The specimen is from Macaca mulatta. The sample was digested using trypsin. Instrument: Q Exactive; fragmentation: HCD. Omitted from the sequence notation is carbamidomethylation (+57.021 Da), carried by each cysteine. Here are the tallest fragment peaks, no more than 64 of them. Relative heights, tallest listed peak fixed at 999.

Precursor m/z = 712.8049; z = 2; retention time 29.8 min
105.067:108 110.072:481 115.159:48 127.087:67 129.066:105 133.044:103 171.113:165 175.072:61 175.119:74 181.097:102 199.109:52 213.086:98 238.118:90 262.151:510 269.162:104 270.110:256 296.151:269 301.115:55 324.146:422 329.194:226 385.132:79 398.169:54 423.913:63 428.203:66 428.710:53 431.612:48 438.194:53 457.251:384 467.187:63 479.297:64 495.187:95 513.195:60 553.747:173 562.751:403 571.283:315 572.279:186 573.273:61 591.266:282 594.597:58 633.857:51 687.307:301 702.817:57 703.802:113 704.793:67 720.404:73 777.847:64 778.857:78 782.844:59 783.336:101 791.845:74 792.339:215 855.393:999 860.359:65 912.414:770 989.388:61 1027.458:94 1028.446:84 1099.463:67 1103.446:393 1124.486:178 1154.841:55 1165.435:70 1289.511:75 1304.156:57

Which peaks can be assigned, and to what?
175.119 -> y1 +R, 329.194 -> y3 +GP, 457.251 -> y5 +GA, 572.279 -> y6 +D, 687.307 -> y7 +D, 855.393 -> y9 +PA, 428.203 -> y9++, 912.414 -> y10 +G, 1027.458 -> y11 +D, 1124.486 -> y12 +P, 562.751 -> y12++, 591.266 -> y13++ +G, 129.066 -> b2 +AG, 301.115 -> b4 +DG, 398.169 -> b5 +P, 513.195 -> b6 +D, 553.747 -> y12-H2O++, 495.187 -> b6-H2O, 703.802 -> parent-H2O++, 213.086 -> int. PD, 270.110 -> int. DGP

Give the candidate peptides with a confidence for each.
{"AGDGPDGPADDGAGPR": 0.99}